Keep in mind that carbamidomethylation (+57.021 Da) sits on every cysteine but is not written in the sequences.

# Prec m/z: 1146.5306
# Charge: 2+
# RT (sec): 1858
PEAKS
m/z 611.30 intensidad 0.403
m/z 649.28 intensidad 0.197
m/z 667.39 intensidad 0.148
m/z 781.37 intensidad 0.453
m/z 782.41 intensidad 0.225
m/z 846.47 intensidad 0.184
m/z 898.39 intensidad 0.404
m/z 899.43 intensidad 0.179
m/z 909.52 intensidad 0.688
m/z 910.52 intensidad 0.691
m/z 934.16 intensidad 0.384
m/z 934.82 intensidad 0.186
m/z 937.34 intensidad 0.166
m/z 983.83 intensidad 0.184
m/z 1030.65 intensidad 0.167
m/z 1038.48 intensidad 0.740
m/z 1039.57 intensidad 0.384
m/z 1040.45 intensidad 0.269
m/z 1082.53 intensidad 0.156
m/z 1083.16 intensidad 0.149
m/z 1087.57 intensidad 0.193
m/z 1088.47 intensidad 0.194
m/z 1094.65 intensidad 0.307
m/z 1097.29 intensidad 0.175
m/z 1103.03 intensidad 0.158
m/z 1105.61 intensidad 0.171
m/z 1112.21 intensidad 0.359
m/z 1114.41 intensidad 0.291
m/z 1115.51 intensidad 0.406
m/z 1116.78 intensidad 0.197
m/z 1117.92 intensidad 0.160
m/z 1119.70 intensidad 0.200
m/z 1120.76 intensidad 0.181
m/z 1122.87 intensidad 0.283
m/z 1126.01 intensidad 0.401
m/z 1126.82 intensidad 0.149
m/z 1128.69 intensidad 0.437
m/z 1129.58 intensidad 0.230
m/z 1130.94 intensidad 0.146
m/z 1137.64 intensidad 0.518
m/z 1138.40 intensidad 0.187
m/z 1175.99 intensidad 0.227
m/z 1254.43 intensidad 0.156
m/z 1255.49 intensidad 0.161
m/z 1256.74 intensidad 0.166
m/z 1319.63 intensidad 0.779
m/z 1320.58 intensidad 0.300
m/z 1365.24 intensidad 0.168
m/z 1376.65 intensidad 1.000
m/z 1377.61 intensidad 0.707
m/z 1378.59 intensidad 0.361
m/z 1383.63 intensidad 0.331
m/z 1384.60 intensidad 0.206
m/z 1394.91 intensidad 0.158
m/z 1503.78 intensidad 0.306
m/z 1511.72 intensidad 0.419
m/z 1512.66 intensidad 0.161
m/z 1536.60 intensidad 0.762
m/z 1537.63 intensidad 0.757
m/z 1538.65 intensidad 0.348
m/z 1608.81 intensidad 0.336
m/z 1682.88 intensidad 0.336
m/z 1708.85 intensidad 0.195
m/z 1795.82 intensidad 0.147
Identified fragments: [(611.30, "y5"), (781.37, "y7 +GL"), (909.52, "y9 +GA"), (1038.48, "y10 +E"), (1319.63, "y13 +PAL"), (1376.65, "y14 +G"), (1536.60, "y15 +C"), (1708.85, "y17 +TA"), (1795.82, "y18 +S"), (934.16, "y19++ +A"), (1383.63, "b13"), (1511.72, "b15 +GA"), (667.39, "b6-H2O"), (898.39, "b8-H2O or y18++"), (1137.64, "parent-H2O++"), (782.41, "y7 isotope"), (1039.57, "y10 isotope"), (1320.58, "y13 isotope"), (1377.61, "y14 isotope"), (1384.60, "b13 isotope"), (1512.66, "b15 isotope"), (1537.63, "y15 isotope")]
Best hit: YYVASTACGPALEGAGLTM[Oxidation]GMR (about even); else YYVASTACGPALEGAGLTMGM[Oxidation]R (about even)
Observed mass: 2291.047 Da

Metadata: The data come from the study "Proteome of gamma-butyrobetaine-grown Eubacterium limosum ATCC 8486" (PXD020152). The biological material was derived from Eubacterium limosum. Digestion: trypsin. Measured on Orbitrap Fusion. Expect fragment mass errors of up to 0.5 m/z.